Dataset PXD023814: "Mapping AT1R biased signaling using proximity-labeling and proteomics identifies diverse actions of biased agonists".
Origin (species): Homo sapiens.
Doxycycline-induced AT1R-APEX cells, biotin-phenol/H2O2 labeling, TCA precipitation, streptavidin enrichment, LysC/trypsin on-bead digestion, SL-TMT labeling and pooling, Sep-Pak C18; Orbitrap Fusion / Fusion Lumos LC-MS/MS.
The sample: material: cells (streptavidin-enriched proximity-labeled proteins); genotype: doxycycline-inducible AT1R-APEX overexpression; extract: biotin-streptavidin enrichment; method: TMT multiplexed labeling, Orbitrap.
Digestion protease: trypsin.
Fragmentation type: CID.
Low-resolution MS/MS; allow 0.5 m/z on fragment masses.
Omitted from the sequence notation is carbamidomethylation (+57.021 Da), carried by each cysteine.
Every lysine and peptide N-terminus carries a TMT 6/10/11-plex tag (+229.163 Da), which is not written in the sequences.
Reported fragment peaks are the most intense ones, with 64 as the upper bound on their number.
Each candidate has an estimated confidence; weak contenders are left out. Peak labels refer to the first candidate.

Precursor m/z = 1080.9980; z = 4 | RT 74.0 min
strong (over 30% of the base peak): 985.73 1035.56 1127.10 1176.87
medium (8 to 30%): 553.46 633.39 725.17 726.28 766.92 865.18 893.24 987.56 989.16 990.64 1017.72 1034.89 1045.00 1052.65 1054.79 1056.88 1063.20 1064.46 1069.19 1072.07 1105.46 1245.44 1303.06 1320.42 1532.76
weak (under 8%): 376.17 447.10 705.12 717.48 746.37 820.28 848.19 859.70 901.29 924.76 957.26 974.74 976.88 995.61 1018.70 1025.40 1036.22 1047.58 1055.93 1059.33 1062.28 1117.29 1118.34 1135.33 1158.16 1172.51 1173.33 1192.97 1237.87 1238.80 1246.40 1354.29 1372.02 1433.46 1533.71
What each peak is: 725.17: y8, 893.24: y10 +PA, 447.10: y10^2+, 1105.46: y12 +PD, 553.46: y12^2+, 633.39: y13^2+ +C, 985.73: y19^2+, 1034.89: y20^2+ +V, 1320.42: b10, 1433.46: b11 +L, 1532.76: b12 +V, 766.92: b12^2+, 1127.10: b18^2+, 1176.87: b19^2+ +V, 726.28: y8 iso1, 1533.71: b12 iso1
Best hit: SLLEDDDMGDLVDAEEYLVPQQGFFCPDPAPGAGGMVH
Est. probability: 0.90
Other candidates: none close
PTMs: only the fixed ones; Elemental formula: C186[13C]4H283N44[15N]O64S3; Monoisotopic mass: 4319.9540 Da; Precursor mass error: +2.1 ppm; Bonds covered: 9 of 37; Organism: Homo sapiens; Neutral mass: 4319.963 Da; Order not fixed by the main ion series: S1-D10, D13-L18, P20-F25, P27-D28, P29-A30, P31-H38